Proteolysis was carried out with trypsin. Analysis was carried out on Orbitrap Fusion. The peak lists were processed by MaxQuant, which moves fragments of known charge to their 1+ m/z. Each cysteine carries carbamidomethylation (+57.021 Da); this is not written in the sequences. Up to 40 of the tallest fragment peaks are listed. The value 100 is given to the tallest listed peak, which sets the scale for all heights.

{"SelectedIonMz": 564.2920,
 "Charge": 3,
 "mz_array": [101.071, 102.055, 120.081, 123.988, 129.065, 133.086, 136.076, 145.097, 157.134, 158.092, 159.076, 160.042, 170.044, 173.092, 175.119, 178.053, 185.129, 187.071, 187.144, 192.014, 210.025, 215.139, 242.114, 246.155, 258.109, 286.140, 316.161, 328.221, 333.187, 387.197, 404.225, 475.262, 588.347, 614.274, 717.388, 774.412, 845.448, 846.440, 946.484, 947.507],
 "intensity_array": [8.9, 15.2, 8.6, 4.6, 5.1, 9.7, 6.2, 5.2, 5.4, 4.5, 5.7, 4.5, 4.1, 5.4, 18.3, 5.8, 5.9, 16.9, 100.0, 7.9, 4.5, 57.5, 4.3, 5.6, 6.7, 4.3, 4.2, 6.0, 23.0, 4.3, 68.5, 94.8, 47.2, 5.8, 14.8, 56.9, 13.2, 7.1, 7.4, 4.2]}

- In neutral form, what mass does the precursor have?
  1689.854 Da, i.e. (m/z − 1.00728) × 3.

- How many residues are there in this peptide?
  The peptide has 18 residues.

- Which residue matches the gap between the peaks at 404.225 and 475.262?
  The gap amounts to 71.037; the matching residue is alanine (A) at residue mass 71.037.

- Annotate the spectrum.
  175.119: y(1)
246.155: y(2)
333.187: y(3)
404.225: y(4)
475.262: y(5)
588.347: y(6)
717.388: y(7)
774.412: y(8)
845.448: y(9)
946.484: y(10)
215.139: b(2)
328.221: b(3)
158.092: y(1)-NH3
316.161: y(3)-NH3
387.197: y(4)-NH3
187.144: a(2)
101.071: int. AG-CO
129.065: int. AG
145.097: int. AT-CO
157.134: int. LA-CO
159.076: int. SA
173.092: int. AT
185.129: int. LA
187.071: int. GE
258.109: int. AGE
286.140: int. IGD
102.055: E immonium

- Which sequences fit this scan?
  TLIGDSSATAGELAASAR
Certainty: very strong, 99%

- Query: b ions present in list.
  b2 and b3.

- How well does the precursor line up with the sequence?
  The m/z calculates to 564.2917, so the error is +0.5 ppm.

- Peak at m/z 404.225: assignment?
  The ion y(4) accounts for m/z 404.225: the last 4 residues (ASAR), charge 1+.

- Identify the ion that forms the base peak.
  m/z 187.144, ion a(2), the first 2 residues (TL), charge 1+, minus CO.